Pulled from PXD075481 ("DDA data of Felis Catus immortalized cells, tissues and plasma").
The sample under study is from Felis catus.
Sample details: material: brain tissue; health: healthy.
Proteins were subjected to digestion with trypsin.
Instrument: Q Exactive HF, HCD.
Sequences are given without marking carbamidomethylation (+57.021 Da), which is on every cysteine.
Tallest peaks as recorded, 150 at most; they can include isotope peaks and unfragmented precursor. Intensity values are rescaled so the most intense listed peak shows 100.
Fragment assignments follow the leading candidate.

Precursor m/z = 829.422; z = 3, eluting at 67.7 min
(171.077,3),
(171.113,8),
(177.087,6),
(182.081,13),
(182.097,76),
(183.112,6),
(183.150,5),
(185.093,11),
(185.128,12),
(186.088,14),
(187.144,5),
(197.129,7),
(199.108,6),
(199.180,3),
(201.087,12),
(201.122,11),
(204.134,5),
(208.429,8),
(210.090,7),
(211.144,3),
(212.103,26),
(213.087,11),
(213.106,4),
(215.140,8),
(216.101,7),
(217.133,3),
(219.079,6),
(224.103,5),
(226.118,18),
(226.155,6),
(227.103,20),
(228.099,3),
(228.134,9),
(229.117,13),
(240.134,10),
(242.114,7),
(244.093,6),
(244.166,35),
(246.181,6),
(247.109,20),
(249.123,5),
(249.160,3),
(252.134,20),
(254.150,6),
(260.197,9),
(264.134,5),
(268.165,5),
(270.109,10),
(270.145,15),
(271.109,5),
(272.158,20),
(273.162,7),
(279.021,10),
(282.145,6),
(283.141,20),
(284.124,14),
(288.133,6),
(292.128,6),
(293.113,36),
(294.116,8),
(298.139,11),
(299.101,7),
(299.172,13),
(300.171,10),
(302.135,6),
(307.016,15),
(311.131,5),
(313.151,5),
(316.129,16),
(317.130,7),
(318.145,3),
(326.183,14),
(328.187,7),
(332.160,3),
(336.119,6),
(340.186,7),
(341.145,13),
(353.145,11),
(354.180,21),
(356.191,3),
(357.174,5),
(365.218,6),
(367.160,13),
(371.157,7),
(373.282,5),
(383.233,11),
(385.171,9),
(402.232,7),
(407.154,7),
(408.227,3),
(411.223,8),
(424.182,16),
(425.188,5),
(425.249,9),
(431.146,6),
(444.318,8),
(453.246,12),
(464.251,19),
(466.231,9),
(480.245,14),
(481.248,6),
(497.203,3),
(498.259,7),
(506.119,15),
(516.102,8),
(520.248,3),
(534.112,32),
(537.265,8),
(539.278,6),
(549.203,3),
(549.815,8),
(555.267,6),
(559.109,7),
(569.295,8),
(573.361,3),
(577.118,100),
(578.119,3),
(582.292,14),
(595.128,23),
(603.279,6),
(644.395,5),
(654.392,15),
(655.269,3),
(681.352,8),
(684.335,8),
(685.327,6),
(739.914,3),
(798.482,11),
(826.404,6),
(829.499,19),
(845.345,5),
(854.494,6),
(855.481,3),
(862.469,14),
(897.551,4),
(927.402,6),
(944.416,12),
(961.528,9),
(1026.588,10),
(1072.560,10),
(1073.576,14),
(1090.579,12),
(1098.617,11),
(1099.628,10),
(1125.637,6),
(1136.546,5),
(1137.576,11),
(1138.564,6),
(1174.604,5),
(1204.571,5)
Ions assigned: 186.09 [b2]; 187.14 [y3^2]; 260.20 [y2]; 282.15 [b3-17]; 299.17 [b3]; 373.28 [y3]; 444.32 [y4]; 573.36 [y5]; 644.40 [y6]; 845.35 [b8]; 862.47 [y8]; 944.42 [b9]; 961.53 [y9]; 1026.59 [y10-64]; 1072.56 [y10-18]; 1090.58 [y10]
Rank 1: NAIDDGCVVPGAGAVEVAM[+15.9949]AEALIK (0.90)
PTMs: oxidation on M19 | Elemental formula: C105H176N28O37S2 | Matched intensity: 9% | Bond coverage: 12 of 24 | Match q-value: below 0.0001